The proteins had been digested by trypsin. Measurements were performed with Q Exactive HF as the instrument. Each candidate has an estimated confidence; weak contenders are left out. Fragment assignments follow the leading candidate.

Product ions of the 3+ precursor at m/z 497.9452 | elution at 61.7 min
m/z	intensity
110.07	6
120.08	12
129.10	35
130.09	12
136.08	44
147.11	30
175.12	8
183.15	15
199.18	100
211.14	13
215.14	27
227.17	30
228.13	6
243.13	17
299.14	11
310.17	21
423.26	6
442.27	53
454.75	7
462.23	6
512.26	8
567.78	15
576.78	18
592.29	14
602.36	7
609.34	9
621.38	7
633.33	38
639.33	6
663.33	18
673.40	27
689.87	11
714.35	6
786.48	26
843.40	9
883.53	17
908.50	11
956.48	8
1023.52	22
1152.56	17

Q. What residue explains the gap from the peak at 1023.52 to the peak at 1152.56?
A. For a gap of 129.04, the match is glutamate (E), with residue mass 129.04.

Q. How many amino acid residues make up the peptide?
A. Peptide length = 12 residues.

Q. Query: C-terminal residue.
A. K, lysine.

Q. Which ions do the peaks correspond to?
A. 147.11 (y1 +K), 310.17 (y2 +Y), 423.26 (y3 +L), 609.34 (y4 +W), 908.50 (y7 +GNK), 454.75 (y7++), 1023.52 (y8 +D), 512.26 (y8++), 1152.56 (y9 +E), 576.78 (y9++), 633.33 (y10++ +I), 689.87 (y11++ +L), 227.17 (b2 +LL), 129.10 (y1-H2O), 130.09 (y1-NH3), 567.78 (y9-H2O++), 199.18 (a2), 215.14 (internal-IE-CO), 243.13 (internal-IE), 136.08 (imm(Y))

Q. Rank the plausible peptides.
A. LLIEDGNKWLYK (very strong, 99%)
Probably mixed in: IPLANSLLR (2+), giving 175.12 (y1), 211.14 (b2), 602.36 (y5), 673.40 (y6), 786.48 (y7), 883.53 (y8)